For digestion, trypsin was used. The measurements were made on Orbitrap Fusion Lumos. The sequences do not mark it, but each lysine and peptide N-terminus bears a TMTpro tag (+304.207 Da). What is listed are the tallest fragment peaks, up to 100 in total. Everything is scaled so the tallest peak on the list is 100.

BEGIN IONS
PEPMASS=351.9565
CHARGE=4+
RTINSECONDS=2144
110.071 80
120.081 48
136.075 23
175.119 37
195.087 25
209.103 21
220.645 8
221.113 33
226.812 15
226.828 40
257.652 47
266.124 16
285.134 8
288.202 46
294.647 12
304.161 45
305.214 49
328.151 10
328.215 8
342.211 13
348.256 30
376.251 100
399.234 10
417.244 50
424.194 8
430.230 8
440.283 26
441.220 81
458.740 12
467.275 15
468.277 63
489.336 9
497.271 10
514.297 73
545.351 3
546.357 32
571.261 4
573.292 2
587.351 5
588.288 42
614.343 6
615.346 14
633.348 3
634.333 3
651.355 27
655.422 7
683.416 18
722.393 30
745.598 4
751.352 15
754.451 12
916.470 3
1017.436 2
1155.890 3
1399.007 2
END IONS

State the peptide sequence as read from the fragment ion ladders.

Precursor record: m/z 351.9565 | charge 4+ | neutral mass 1403.797 Da.

y series, reading in from the C-terminus, initial value water plus a proton (19.018):
y1 175.119: +156.101 = R
y2 288.202: +113.083 = L/I
y3 417.244: +129.042 = E
y4 514.297: +97.053 = P
y5 651.355: +137.058 = H
y6 722.393: +71.038 = A
y8 916.470: +194.077 = a gap consistent with G + H
Gap between the last y ion and the whole peptide (MH+): 488.33 = a gap consistent with A + L/I, after taking off the terminal +304.21

b series from the N-terminal end, starting value H+ (1.007):
b1 376.251: +375.244 = A with the terminal +304.21
b2 489.336: +113.085 = L/I
b3 546.357: +57.021 = G
b4 683.416: +137.059 = H
b5 754.451: +71.035 = A

Answer: the peptide is ALGHAHPELR, with calculated mass 1403.796 Da. These steps cannot tell L from I.

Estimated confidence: very high
Peak labels:
110.071,imm H
175.119,y1
195.087,internal-GH
209.103,internal-HA
257.652,y4^2
266.124,internal-GHA
288.202,y2
305.214,tag ion
342.211,b4^2
348.256,a1
376.251,b1
399.234,y3-H2O
417.244,y3
430.230,y7^2
458.740,y8^2
489.336,b2
497.271,y4-NH3
514.297,y4
546.357,b3
633.348,y5-H2O
634.333,y5-NH3
651.355,y5
655.422,a4
683.416,b4
722.393,y6
754.451,b5
916.470,y8